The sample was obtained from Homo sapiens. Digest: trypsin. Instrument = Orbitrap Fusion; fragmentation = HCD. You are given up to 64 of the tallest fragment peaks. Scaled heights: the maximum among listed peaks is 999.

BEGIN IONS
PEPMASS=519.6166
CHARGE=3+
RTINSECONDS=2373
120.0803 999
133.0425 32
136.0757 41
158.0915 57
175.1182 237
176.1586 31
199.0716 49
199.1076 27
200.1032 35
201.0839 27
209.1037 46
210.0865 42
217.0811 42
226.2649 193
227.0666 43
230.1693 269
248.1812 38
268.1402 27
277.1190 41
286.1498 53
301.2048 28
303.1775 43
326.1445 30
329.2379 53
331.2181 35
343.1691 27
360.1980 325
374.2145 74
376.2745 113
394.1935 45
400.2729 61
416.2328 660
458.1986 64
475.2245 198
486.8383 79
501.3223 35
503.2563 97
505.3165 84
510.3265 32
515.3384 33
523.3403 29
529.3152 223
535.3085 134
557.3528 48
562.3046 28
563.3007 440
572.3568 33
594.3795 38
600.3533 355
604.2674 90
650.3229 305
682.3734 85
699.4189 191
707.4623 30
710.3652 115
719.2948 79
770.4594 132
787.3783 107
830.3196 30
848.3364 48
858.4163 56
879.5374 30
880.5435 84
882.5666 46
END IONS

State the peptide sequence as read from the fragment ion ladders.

At charge 3+, a precursor m/z of 519.6166 gives a neutral mass of 1555.828 Da.

With water plus a proton (19.018) as the starting point, the y ladder from the C-terminus reads:
y1 175.1182: +156.1004 = R
y2 303.1775: +128.0593 = Q
y3 374.2145: +71.0370 = A
y4 503.2563: +129.0418 = E
y5 650.3229: +147.0666 = F
y6 787.3783: +137.0554 = H
y7 858.4163: +71.0380 = A
From the last y ion up to MH+: 698.42 = residues not identified by this step

b series read N-terminus first; origin at a proton (1.007):
b1 329.2379: +328.2306 = V with the terminal +229.16
b2 400.2729: +71.0350 = A
b3 529.3152: +129.0423 = E
b4 600.3533: +71.0381 = A
b5 699.4189: +99.0656 = V
b6 770.4594: +71.0405 = A

Peptide: (tmt)-VAEAVAHFEAQR | calculated mass: 1555.831 Da.

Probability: 99%
Peak labels: 175.1182 is y1 | 303.1775 is y2 | 374.2145 is y3 | 503.2563 is y4 | 650.3229 is y5 | 787.3783 is y6 | 394.1935 is y6++ | 858.4163 is y7 | 329.2379 is b1 | 400.2729 is b2 | 529.3152 is b3 | 600.3533 is b4 | 699.4189 is b5 | 770.4594 is b6 | 158.0915 is y1-NH3 | 286.1498 is y2-NH3 | 501.3223 is a3 | 572.3568 is a4 | 200.1032 is int. AQ | 209.1037 is int. AH | 277.1190 is int. FE | 120.0803 is imm(F) | 230.1693 is cleaved tag